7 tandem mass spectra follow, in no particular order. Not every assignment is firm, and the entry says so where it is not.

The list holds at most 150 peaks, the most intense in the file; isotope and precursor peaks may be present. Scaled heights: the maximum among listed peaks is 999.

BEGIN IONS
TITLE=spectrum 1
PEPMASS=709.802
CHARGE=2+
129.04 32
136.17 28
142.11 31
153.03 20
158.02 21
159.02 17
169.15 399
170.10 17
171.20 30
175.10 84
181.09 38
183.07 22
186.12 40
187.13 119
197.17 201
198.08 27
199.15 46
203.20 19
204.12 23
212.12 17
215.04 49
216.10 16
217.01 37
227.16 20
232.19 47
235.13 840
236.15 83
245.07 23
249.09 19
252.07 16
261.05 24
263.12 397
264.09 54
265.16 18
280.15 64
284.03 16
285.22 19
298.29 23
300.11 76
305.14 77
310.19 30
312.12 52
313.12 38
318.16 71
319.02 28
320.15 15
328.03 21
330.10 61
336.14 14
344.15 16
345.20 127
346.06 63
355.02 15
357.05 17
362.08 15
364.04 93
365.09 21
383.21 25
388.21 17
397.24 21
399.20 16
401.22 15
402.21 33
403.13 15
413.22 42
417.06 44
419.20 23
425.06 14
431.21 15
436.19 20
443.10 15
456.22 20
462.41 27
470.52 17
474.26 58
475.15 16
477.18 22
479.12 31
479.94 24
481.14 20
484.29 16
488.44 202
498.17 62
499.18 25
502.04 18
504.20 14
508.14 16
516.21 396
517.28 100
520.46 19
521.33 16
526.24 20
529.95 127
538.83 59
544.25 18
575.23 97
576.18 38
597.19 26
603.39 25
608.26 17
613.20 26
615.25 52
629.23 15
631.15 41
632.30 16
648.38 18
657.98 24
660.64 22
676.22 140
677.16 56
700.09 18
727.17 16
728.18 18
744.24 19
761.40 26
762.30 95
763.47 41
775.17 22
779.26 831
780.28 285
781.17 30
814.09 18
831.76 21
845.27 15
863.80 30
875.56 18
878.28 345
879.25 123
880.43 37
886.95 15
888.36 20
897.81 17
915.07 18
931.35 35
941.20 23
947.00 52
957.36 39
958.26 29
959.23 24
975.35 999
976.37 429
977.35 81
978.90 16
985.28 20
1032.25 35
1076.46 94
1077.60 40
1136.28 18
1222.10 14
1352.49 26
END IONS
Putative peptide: DFT(+79.97)PVCTTELGR
Estimated probability: 99%
From protein: Peroxiredoxin-6 (Prdx6, O08709)
Marked peaks:
175.10  y1
232.19  y2
345.20  y3
474.26  y4
575.23  y5
676.22  y6
779.26  y7
878.28  y8
975.35  y9
488.44  y9^2
263.12  b2
158.02  y1-NH3
215.04  y2-NH3
762.30  y7-NH3
957.36  y9-H2O
529.95  y10-H3PO4^2
245.07  b2-H2O
443.10  b4-H3PO4
235.13  a2
475.15  y4 13C
576.18  y5 13C
677.16  y6 13C
763.47  y7-NH3 13C
780.28  y7 13C
879.25  y8 13C
958.26  y9-H2O 13C
976.37  y9 13C

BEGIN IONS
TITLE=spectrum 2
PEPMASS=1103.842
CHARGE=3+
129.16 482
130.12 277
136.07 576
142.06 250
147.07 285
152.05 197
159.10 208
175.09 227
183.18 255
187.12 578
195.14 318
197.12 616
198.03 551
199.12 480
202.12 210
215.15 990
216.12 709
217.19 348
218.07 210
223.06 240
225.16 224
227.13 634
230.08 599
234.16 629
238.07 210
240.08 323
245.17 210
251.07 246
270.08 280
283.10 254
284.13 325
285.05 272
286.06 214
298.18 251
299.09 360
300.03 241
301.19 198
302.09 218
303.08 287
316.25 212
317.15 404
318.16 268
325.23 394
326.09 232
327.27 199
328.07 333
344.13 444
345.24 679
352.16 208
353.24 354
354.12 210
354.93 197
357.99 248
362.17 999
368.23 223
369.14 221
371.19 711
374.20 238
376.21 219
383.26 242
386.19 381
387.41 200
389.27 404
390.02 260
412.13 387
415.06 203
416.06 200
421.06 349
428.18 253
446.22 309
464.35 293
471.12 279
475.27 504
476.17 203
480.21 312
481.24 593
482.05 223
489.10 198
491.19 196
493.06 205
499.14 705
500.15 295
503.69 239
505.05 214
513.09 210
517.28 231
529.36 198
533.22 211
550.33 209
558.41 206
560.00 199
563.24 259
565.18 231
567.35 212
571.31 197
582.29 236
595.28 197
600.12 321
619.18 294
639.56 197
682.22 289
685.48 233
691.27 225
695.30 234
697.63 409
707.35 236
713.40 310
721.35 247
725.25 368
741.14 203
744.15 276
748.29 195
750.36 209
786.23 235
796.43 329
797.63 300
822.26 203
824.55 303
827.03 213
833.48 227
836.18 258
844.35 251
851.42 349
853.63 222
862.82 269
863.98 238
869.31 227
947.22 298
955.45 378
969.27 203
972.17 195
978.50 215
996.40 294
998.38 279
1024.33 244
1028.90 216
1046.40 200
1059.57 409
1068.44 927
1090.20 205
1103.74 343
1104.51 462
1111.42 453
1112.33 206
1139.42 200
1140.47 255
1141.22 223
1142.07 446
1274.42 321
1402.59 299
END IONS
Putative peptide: no reliable match

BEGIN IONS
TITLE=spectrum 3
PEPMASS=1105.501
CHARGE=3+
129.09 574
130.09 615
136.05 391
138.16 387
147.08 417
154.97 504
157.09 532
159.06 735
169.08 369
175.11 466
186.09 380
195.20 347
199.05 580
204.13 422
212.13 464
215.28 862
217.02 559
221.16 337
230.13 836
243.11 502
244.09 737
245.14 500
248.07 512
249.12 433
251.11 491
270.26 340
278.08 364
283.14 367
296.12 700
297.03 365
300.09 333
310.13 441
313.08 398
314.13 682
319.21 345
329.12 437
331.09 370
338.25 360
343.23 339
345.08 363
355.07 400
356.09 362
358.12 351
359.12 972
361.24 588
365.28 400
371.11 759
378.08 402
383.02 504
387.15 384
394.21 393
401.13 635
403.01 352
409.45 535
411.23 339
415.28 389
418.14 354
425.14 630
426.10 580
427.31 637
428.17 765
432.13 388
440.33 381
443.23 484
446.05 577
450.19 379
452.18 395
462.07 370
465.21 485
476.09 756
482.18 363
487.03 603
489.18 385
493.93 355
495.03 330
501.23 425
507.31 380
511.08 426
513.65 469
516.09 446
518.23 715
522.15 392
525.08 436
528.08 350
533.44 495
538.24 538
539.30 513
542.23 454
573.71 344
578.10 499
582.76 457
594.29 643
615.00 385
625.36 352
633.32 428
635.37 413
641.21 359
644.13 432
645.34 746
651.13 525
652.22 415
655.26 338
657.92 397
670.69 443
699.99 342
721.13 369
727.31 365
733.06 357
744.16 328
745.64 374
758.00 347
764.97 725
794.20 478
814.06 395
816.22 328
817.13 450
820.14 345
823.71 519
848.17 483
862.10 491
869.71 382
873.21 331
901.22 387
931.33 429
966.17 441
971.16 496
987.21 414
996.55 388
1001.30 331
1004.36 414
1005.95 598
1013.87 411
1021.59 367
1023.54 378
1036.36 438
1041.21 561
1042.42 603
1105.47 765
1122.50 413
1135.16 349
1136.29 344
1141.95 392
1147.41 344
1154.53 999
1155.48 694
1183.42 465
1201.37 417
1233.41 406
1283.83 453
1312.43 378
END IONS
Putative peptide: no confident match

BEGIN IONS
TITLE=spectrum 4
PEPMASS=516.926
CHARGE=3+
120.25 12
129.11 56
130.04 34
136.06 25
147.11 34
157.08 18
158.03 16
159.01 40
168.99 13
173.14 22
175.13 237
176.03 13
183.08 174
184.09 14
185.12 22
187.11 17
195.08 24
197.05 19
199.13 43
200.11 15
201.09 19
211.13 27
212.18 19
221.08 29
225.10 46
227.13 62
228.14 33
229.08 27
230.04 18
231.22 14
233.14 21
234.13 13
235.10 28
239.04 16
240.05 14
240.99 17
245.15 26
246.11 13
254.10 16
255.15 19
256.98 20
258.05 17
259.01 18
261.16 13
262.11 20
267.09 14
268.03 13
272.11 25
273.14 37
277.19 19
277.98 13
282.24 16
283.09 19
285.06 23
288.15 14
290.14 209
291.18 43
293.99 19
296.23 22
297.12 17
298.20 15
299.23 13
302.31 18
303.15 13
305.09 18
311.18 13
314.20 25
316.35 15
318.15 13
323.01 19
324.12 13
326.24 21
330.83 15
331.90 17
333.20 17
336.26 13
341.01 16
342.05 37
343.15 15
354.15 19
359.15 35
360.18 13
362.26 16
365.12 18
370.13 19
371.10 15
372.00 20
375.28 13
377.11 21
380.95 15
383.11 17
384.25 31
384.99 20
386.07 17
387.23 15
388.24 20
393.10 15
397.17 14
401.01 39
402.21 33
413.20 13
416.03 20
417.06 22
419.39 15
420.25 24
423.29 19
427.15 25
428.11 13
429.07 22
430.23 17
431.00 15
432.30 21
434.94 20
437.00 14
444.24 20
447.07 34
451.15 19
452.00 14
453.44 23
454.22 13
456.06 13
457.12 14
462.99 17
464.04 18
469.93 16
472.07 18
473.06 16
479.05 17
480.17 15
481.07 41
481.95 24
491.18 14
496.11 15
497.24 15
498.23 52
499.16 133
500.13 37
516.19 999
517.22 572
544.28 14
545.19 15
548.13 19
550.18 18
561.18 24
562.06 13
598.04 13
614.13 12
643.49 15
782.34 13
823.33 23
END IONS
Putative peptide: unknown

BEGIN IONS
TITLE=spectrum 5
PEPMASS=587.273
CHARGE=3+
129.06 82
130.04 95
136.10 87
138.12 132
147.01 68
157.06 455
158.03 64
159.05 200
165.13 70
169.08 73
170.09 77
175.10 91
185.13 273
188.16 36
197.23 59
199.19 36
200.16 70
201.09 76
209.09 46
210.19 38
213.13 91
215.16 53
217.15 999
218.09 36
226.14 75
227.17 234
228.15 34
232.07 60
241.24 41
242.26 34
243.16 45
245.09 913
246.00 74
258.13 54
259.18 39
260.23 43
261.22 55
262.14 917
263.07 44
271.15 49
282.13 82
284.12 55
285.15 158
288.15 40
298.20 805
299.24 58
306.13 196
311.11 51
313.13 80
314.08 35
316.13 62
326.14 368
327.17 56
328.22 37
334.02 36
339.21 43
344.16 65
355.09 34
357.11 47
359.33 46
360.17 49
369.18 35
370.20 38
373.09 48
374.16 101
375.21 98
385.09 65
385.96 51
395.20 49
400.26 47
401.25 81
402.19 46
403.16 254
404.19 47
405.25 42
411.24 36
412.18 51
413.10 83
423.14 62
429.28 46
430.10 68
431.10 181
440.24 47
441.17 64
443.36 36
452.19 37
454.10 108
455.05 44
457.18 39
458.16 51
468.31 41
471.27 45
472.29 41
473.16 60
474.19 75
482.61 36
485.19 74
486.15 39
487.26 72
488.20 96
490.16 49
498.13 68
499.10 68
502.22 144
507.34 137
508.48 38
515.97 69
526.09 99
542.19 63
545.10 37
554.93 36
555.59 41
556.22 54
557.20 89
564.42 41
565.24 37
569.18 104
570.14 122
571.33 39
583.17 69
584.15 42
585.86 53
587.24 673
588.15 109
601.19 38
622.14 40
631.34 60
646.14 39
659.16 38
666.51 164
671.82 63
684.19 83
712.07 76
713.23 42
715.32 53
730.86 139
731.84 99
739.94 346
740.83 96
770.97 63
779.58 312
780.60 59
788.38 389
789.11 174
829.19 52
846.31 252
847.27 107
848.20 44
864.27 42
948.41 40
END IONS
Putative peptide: not identified

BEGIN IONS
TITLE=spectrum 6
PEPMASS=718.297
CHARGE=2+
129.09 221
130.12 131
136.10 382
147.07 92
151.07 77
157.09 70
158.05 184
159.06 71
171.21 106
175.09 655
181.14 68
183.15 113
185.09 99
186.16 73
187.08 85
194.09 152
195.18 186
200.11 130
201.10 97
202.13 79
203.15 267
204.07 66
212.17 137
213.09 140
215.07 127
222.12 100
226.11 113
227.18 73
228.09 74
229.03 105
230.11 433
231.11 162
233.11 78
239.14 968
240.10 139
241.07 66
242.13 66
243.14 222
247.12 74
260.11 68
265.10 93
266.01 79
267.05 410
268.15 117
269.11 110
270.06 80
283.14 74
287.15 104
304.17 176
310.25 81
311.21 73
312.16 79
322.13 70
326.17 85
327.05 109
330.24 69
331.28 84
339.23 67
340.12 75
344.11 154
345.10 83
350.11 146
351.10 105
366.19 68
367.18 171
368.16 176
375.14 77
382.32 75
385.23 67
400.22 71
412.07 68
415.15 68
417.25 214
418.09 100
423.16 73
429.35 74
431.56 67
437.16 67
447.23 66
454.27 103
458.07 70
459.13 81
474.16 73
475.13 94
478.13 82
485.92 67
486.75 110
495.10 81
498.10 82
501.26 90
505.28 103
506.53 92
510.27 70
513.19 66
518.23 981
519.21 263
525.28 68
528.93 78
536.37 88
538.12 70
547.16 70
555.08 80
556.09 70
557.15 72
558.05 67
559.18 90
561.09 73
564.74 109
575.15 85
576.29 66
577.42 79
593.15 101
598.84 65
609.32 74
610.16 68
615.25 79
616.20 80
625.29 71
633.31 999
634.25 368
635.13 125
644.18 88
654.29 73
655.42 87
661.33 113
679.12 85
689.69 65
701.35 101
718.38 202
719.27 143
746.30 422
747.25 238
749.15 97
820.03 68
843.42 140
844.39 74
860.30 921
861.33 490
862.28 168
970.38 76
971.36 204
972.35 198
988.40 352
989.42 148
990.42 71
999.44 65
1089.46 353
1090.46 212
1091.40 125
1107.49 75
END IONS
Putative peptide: CYT(+79.97)QNIDTLER
Estimated probability: 99%
From protein: NAD-dependent protein deacetylase sirtuin-2 (Sirt2, Q8VDQ8)
Marked peaks:
175.09  y1
304.17  y2
417.25  y3
518.23  y4
633.31  y5
746.30  y6
860.30  y7
988.40  y8
267.05  b2
157.09  y1-H2O
158.05  y1-NH3
400.22  y3-NH3
501.26  y4-NH3
615.25  y5-H2O
843.42  y7-NH3
970.38  y8-H2O
350.11  b3-H3PO4
478.13  b4-H3PO4
239.14  a2
136.10  imm. Y
519.21  y4 13C
634.25  y5 13C
747.25  y6 13C
844.39  y7-NH3 13C
861.33  y7 13C
989.42  y8 13C

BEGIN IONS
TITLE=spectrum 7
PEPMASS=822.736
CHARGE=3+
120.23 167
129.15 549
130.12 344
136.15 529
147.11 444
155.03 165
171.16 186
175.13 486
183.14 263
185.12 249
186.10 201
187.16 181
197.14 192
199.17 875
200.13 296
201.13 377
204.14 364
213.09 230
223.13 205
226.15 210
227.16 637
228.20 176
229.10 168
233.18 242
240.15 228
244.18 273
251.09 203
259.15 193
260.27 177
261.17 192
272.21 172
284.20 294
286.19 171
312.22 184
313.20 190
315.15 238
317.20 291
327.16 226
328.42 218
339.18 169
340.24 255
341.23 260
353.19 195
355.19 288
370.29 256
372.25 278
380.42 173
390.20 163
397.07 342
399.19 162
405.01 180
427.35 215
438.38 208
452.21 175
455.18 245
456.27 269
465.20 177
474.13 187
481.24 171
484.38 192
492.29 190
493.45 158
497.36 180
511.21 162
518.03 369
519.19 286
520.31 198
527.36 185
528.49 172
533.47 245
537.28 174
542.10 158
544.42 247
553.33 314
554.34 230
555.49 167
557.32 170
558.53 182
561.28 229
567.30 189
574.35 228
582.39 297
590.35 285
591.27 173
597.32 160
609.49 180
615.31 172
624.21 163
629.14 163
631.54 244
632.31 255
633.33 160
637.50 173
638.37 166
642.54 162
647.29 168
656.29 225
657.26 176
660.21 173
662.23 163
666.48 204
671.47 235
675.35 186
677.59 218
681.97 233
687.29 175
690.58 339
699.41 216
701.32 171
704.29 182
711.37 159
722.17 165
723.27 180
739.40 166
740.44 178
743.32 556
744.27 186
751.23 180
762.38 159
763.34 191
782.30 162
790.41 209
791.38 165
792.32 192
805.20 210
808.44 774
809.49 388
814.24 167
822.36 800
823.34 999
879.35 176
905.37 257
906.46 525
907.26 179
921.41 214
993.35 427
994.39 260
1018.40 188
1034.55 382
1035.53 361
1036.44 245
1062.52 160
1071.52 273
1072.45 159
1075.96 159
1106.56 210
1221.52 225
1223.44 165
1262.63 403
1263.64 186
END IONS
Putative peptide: LLGLRGES(+79.97)PELDLSYSHSDLGK
Estimated probability: 99%
From protein: Myelin-associated glycoprotein (Mag, P20917)
Marked peaks:
147.11  y1
204.14  y2
317.20  y3
656.29  y6
743.32  y7
372.25  y7^2
993.35  y9
1106.56  y10
1221.52  y11
227.16  b2
284.20  b3
553.33  b5
739.40  b7
129.15  y1-H2O
1071.52  y20-H3PO4^2
808.44  b8-H3PO4
1034.55  b10-H3PO4
518.03  b10-H3PO4^2
574.35  b11-H3PO4^2
1262.63  b12-H3PO4
199.17  a2
906.46  y8 or b8
136.15  imm. Y
744.27  y7 13C
809.49  b8-H3PO4 13C
994.39  y9 13C
1263.64  b12-H3PO4 13C

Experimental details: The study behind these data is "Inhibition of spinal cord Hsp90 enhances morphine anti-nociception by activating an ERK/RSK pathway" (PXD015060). Source organism: Mus musculus. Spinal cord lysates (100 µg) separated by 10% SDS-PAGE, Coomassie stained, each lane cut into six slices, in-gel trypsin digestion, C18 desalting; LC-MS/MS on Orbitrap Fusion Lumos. Note that the instrument was Orbitrap Fusion Lumos. MS2 resolution: low (0.5 m/z tolerance).